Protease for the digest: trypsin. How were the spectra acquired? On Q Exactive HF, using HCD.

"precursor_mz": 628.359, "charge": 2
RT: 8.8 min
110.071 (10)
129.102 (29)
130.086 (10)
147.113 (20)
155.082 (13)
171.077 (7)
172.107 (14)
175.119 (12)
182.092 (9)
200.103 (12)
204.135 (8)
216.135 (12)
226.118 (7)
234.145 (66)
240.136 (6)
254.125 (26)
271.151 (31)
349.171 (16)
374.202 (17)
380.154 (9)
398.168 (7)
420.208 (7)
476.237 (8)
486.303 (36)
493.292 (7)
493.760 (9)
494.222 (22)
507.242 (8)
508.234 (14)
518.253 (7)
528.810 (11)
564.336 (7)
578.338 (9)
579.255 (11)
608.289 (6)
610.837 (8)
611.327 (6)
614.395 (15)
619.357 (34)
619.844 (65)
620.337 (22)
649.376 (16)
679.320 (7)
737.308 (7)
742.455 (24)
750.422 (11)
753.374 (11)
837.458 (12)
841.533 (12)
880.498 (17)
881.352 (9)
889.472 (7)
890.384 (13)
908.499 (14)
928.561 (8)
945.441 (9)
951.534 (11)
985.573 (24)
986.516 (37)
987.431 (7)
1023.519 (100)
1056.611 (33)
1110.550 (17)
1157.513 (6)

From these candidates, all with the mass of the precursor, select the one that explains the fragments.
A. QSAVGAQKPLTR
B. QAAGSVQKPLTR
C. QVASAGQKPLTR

The answer is QAAGSVQKPLTR, option B.

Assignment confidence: confident
Assignments:
ion	m/z
a2	172.107
y1	175.119
b2-18	182.092
b2	200.103
b5-17	398.168
y4	486.303
y9^2	493.292
y10^2	528.810
y11^2	564.336
y5	614.395
precursor-18^2	619.357
precursor-17^2	619.844
y6	742.455
y7	841.533
y8	928.561
y9	985.573
y10	1056.611